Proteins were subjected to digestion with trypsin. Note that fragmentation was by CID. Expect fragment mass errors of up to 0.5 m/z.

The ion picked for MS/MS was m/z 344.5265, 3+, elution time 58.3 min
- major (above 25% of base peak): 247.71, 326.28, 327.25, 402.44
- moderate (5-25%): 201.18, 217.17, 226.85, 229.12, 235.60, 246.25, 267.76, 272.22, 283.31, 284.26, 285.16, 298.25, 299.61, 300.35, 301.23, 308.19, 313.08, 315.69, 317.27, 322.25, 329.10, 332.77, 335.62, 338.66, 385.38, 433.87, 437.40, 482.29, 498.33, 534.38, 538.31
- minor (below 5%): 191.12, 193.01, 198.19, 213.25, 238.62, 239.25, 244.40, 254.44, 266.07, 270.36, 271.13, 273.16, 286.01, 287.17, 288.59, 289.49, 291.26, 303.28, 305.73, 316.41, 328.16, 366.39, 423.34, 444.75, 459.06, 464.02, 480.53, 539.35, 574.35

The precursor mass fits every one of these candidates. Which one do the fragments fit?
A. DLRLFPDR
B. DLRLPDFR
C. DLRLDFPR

Answer: B (DLRLPDFR). Matched b and y ion counts: 8 for A, 11 for B and 9 for C.

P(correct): 95%
Peak identities: y6²⁺ (402.44); b5²⁺ (298.25); a2 (201.18); y3 (437.40); p-H2O³⁺ (338.66); y4²⁺ (267.76); y2 (322.25); y4 (534.38); b2 (229.12); b3 (385.38); b4 (498.33)